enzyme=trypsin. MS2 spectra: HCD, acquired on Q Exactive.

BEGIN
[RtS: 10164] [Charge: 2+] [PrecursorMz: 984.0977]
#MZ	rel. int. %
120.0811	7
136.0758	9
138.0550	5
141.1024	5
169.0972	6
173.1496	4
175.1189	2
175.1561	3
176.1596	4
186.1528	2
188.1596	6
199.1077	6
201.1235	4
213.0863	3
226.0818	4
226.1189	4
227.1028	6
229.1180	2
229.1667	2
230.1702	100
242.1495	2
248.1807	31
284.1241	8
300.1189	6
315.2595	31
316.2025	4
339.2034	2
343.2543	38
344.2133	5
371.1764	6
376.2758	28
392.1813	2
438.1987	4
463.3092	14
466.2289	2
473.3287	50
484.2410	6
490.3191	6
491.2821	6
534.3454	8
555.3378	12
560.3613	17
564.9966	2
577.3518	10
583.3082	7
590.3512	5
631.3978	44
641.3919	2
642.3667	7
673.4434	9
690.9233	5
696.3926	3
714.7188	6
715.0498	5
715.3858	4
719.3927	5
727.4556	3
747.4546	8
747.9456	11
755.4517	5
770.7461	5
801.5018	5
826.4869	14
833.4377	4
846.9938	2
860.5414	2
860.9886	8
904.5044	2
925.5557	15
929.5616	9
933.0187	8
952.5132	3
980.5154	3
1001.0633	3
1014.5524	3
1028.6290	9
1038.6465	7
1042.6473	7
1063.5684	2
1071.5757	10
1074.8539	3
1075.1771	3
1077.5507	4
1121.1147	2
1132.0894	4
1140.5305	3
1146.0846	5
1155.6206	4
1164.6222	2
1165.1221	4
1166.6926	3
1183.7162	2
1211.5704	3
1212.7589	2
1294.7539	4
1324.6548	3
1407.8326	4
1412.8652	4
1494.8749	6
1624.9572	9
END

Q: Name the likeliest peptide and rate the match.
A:
#1 [+229.1629]-IPDSIAVIQQLSPK[+229.1629] (very high)

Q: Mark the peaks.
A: cleaved tag (230.1702), int PDS (300.1189), a1 (315.2595), b1 (343.2543), y1 (376.2758), y2 (473.3287), int PDSIA (484.2410), b3 (555.3378), y3 (560.3613), int PDSIAV (583.3082), b4 (642.3667), y4 (673.4434), a5 (727.4556), b5 (755.4517), y5 (801.5018), b6 (826.4869), b7 (925.5557), y6 (929.5616), b8 (1038.6465), y7 (1042.6473), b9 (1166.6926), y9 (1212.7589), b10 (1294.7539), b11 (1407.8326), y11 (1412.8652), b12 (1494.8749), y13 (1624.9572)

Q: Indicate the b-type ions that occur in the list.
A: b1, b3, b4, b5, b6, b7, b8, b9, b10, b11 and b12.

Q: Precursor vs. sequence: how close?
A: The expected m/z is 984.1007, making the error -3.1 ppm.

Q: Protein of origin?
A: Sterile alpha motif domain-containing protein 9 (SAMD9, Q5K651), residues 847 to 860.

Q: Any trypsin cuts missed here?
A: No missed cleavages.